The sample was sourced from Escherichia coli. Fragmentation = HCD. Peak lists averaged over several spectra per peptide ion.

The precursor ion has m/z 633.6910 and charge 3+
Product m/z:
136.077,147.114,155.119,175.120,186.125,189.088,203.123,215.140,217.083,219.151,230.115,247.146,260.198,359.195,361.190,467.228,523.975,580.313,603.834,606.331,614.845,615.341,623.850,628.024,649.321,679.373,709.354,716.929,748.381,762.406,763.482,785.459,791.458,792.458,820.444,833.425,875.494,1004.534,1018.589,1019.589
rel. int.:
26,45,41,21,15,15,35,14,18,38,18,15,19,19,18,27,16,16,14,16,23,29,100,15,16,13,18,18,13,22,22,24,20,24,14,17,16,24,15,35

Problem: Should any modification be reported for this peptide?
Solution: Negative.

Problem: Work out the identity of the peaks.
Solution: 147.11 [y1 +K] | 260.20 [y2 +I] | 763.48 [y6] | 716.93 [y12^2] | 785.46 [y13^2 +H] | 523.98 [y13^3] | 217.08 [b2 +DT] | 467.23 [b4 +LH] | 580.31 [b5 +L] | 709.35 [b6 +E] | 820.44 [b14^2] | 189.09 [a2] | 628.02 [prec-NH3^3]

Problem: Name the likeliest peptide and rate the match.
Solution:
* DTLHLEGKELEFKVIK | firm